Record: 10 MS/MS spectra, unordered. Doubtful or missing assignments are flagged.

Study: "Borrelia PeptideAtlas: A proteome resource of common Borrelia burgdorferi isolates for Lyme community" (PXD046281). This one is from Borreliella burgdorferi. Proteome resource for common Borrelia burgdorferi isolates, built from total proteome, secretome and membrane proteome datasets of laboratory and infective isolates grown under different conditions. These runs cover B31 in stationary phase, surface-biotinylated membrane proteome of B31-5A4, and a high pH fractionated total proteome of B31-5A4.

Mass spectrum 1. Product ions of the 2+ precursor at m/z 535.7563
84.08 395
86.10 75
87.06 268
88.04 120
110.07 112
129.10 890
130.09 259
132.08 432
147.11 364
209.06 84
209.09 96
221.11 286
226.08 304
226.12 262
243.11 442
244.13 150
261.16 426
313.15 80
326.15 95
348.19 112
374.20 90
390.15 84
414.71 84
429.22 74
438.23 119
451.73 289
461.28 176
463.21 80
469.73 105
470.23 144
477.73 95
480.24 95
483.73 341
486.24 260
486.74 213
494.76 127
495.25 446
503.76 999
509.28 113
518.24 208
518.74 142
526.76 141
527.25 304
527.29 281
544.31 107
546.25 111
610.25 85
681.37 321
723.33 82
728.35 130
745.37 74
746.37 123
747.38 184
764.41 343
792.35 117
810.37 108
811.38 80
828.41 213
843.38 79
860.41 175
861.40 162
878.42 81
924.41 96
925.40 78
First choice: ILES[Phospho]SLSNK (confidence 0.85); ILESS[Phospho]LSNK (confidence 0.15)
Molecular formula: C42H76N11O19P | Mass error: -7.1 ppm
What each peak is for the first candidate: {"y1": 147.11, "y2": 261.16, "y3": 348.19, "y4": 461.28, "b5": 610.25, "b6": 723.33, "b7": 810.37, "b8": 924.41, "y1-H2O": 129.10, "y1-NH3": 130.09, "y2-NH3": 244.13, "y7-H3PO4": 746.37, "y8-H2O^2": 470.23, "b7-H2O": 792.35, "precursor-H2O^2": 526.76, "precursor-NH3^2": 527.25, "immonium K-NH3": 84.08, "immonium L/I": 86.10, "immonium N": 87.06, "b7 isotope": 811.38, "b8 isotope": 925.40}

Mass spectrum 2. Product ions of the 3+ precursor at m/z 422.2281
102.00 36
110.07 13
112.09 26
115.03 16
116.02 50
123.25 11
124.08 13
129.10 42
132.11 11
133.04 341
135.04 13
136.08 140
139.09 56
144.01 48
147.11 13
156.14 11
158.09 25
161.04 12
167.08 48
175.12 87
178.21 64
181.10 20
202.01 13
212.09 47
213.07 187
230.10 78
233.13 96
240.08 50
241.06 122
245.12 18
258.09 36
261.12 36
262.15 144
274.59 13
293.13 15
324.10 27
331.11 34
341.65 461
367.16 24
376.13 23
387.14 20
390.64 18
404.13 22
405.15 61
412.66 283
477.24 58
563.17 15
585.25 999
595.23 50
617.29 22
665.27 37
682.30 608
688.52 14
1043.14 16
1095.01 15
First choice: unassigned

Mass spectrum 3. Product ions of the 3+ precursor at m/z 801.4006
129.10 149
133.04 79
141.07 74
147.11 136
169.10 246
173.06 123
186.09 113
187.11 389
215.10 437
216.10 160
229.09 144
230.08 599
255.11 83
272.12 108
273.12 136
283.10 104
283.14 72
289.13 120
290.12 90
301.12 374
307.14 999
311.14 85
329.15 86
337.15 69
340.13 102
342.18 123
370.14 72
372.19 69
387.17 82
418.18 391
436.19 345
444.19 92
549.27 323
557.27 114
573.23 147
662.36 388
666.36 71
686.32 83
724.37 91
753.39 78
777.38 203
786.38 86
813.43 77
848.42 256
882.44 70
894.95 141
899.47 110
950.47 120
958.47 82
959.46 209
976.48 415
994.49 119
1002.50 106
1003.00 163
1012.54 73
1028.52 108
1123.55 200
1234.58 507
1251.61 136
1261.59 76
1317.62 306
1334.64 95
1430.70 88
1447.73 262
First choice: unknown

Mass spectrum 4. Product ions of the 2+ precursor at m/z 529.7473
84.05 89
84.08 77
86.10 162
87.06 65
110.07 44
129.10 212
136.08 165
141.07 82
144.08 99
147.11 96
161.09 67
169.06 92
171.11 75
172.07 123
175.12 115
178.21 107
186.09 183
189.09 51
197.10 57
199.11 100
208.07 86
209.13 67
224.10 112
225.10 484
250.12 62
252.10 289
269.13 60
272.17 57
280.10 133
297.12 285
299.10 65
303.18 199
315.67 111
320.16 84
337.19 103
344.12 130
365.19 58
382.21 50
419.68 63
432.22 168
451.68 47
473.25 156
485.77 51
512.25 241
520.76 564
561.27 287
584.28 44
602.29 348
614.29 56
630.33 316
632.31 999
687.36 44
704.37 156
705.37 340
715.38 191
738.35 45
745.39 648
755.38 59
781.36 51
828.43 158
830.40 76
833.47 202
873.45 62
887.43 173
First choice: [Acetyl]-KGFGELAS[Phospho]K (confidence 0.98)
Molecular formula: C44H72N11O17P | Mass error: -4.2 ppm
What each peak is: {"y1": 147.11, "b1": 171.11, "b4": 432.22, "b5": 561.27, "b7": 745.39, "y1-H2O": 129.10, "immonium E-H2O": 84.05, "immonium K-NH3": 84.08, "immonium L/I": 86.10}

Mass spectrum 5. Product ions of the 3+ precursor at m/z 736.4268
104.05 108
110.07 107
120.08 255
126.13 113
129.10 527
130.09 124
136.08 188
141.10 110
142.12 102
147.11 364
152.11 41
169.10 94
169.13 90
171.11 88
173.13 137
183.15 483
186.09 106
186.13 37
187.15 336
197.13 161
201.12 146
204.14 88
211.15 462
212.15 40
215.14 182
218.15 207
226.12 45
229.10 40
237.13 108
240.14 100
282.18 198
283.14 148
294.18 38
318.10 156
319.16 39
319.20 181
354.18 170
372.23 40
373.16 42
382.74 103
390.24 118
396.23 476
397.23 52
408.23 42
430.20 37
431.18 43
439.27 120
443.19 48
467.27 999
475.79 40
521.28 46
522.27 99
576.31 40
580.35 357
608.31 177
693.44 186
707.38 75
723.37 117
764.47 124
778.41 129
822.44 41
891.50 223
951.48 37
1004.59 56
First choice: none found

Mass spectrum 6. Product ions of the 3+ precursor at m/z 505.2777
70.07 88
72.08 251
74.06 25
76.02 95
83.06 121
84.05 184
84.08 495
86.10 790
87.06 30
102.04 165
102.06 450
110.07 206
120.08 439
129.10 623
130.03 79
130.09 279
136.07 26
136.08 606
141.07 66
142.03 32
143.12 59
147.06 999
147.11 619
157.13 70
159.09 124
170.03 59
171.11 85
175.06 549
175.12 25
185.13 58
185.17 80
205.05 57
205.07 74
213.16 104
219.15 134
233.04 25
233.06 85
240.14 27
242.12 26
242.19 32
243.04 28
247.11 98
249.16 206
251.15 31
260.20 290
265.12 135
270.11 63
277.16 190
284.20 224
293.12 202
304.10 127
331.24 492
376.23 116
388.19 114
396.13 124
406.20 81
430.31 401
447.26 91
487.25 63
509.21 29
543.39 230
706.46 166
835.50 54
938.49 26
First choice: unknown

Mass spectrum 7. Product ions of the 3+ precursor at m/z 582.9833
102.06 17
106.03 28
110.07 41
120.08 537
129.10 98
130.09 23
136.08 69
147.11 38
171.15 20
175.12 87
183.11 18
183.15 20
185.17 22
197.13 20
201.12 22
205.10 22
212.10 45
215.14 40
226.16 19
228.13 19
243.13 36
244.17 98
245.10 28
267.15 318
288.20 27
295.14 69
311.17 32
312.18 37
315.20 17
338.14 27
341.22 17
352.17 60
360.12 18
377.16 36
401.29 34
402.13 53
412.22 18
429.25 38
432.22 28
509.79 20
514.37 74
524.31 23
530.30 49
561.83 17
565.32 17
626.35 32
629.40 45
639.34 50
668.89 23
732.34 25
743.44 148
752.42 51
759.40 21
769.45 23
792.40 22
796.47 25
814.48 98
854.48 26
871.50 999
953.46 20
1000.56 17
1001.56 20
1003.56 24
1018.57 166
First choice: none found

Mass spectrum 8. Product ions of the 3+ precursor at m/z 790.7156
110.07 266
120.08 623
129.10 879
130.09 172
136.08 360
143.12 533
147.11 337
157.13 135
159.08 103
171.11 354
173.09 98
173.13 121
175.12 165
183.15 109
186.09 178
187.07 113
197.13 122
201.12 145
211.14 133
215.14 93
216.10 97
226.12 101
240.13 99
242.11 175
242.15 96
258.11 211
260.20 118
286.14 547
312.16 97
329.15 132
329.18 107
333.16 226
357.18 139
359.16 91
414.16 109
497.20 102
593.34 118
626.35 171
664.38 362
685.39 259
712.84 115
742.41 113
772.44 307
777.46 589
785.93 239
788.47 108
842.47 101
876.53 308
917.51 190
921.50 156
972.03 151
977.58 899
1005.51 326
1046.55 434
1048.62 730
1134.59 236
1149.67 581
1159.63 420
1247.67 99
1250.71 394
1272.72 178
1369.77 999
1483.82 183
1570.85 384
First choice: no reliable match

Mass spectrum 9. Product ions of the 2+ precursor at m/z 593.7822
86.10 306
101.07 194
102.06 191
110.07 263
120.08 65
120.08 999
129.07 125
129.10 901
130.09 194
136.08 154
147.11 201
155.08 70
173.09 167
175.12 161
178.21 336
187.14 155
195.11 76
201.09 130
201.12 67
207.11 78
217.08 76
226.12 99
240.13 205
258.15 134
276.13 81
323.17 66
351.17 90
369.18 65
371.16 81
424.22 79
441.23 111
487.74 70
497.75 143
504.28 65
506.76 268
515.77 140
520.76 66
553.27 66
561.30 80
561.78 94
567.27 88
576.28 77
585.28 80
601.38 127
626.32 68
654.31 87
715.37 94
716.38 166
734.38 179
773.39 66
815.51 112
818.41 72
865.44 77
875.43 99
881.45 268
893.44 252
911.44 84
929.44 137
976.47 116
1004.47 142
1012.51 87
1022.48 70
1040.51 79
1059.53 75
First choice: unknown

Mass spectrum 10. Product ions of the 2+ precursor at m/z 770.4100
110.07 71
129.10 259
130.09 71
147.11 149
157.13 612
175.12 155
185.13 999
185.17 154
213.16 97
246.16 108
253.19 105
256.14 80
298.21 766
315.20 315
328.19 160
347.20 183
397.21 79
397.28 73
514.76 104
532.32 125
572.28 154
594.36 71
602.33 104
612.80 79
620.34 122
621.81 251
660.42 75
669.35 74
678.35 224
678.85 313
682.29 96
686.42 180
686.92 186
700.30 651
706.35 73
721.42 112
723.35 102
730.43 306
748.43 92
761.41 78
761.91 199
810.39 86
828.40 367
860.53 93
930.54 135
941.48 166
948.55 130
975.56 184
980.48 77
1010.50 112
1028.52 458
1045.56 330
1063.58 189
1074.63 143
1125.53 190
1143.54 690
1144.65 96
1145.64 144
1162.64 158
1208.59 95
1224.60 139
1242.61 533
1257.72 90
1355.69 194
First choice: none found